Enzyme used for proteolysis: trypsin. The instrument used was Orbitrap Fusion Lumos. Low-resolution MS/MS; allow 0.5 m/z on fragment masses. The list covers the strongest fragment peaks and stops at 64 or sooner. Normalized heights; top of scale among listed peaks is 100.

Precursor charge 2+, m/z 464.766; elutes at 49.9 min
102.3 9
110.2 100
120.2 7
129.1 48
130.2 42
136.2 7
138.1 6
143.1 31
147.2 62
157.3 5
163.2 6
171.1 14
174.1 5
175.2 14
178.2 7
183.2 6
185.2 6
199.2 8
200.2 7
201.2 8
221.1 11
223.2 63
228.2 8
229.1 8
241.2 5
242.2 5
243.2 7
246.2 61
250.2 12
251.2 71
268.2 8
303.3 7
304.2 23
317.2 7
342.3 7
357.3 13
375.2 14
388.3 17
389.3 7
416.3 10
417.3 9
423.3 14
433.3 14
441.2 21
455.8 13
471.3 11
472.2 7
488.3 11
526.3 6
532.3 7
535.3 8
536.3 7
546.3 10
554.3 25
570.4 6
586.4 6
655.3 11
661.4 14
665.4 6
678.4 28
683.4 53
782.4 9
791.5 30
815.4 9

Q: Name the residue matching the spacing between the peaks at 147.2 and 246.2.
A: The separation is 99.0, consistent with valine (V) at residue mass 99.1.

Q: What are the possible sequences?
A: HLW(kyn)LEVK
Assignment confidence: probable

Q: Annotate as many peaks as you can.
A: {"129.1": "y1-H2O", "147.2": "y1", "223.2": "a2", "228.2": "y2-H2O", "246.2": "y2", "251.2": "b2", "357.3": "y3-H2O", "375.2": "y3", "423.3": "b3-H2O", "441.2": "b3", "455.8": "p-H2O++", "471.3": "y4-NH3", "488.3": "y4", "526.3": "a4", "554.3": "b4", "655.3": "a5", "661.4": "y5-NH3", "665.4": "b5-H2O", "678.4": "y5", "683.4": "b5", "782.4": "b6", "791.5": "y6"}